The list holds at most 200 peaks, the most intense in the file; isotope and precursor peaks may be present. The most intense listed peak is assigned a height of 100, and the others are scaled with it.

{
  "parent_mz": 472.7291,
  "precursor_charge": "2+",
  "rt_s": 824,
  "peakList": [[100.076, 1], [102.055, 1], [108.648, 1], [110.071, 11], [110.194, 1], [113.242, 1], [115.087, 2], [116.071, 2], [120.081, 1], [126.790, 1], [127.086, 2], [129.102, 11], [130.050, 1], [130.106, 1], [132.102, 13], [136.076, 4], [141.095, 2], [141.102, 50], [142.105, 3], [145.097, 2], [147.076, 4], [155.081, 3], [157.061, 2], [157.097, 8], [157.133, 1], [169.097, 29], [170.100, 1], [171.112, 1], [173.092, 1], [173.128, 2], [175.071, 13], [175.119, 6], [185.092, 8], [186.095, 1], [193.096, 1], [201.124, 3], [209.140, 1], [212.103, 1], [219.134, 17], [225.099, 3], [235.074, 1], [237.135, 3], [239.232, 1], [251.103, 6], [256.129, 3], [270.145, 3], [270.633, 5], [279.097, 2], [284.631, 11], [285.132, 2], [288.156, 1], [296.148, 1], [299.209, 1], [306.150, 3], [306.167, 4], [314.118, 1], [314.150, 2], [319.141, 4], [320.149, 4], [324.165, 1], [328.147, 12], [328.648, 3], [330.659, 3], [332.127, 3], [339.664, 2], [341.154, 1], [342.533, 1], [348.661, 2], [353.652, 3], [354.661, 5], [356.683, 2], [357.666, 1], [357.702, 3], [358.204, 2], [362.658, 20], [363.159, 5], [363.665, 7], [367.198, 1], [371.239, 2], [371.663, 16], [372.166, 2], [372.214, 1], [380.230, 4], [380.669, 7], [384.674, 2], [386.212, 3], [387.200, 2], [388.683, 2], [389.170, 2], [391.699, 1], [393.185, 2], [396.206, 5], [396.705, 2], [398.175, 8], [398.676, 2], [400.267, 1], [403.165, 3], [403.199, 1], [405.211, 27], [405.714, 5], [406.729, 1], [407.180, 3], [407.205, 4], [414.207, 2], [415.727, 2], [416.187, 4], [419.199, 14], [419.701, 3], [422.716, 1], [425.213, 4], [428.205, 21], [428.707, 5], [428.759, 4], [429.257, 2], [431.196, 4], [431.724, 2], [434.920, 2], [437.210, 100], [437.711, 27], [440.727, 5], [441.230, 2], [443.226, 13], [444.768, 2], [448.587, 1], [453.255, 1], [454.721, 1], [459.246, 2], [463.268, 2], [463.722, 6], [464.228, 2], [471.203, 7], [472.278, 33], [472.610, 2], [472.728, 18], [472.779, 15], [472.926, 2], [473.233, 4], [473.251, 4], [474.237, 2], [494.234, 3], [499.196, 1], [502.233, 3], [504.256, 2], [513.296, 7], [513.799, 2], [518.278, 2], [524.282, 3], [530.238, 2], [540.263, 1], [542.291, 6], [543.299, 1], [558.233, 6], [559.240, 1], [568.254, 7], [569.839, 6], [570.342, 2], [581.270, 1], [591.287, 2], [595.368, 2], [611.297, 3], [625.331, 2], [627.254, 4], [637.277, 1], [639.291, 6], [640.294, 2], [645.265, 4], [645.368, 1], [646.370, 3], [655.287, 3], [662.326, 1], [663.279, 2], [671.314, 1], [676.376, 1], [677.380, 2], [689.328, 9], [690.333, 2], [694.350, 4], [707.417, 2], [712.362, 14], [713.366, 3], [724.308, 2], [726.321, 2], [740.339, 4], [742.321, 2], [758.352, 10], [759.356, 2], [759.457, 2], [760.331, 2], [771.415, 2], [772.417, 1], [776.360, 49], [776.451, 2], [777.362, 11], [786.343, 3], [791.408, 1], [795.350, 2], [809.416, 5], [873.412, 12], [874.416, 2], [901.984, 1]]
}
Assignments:
110.071 → H immonium
132.102 → y1
141.102 → a2
142.105 → a2 isotope
147.076 → internal SS-CO
157.061 → internal SS-H2O
157.097 → internal PS-CO
169.097 → b2
170.100 → b2 isotope
175.071 → internal SS
185.092 → internal PS
186.095 → internal PS isotope
201.124 → y2-H2O
209.140 → internal VH-CO
219.134 → y2
225.099 → internal HS
235.074 → internal SM(ox)
237.135 → internal VH
256.129 → b3
288.156 → y3-H2O
306.167 → y3
314.118 → internal PSM(ox)-H2O
320.149 → b6²⁺
324.165 → internal VHS
332.127 → internal PSM(ox)
354.661 → b7-H2O²⁺
356.683 → y7-CH4SO²⁺
388.683 → y7²⁺
398.175 → b8-H2O²⁺
398.676 → b8-H2O²⁺ isotope
403.165 → b4
405.211 → y8-CH4SO²⁺
405.714 → y8-CH4SO²⁺ isotope
407.180 → b8²⁺
425.213 → y4-H2O
428.205 → y8-H2O²⁺
428.707 → y8-H2O²⁺ isotope
431.196 → internal PSM(ox)V
437.210 → y8²⁺
437.711 → y8²⁺ isotope
440.727 → precursor-CH4SO²⁺
441.230 → precursor-CH4SO²⁺ isotope
443.226 → y4
463.722 → precursor-H2O²⁺
471.203 → internal SM(ox)VH
472.728 → precursor²⁺
473.233 → precursor²⁺ isotope
474.237 → a5
502.233 → b5
524.282 → y5-H2O
542.291 → y5
543.299 → y5 isotope
568.254 → internal PSM(ox)VH
611.297 → a6
625.331 → y6-CH4SO
639.291 → b6
640.294 → b6 isotope
655.287 → internal PSM(ox)VHS
662.326 → b7-CH4SO
671.314 → y6-H2O
689.328 → y6
690.333 → y6 isotope
712.362 → y7-CH4SO
713.366 → y7-CH4SO isotope
726.321 → b7
758.352 → y7-H2O
759.356 → y7-H2O isotope
776.360 → y7
777.362 → y7 isotope
795.350 → b8-H2O
809.416 → y8-CH4SO
873.412 → y8
874.416 → y8 isotope
Interpretation: APSM(ox)VHSSL (0.99)
Modified residues: oxidation on M4; Formula: C39H65N11O14S; Monoisotopic mass: 943.4433 Da; Error: +0.3 ppm; Explained intensity: 61%; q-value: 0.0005; Taxon: Homo sapiens; Observed mass: 943.444 Da; Residues whose order the peaks leave open: none

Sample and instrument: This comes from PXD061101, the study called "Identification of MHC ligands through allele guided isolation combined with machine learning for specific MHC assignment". Sample organism: Homo sapiens. Sample details: strain: LP-1; material: cell line MHC class I immunopeptides; extract: 35% acetonitrile C18 elution. No protease step here; the peptides were measured undigested. MS2 spectra: HCD, acquired on Q Exactive.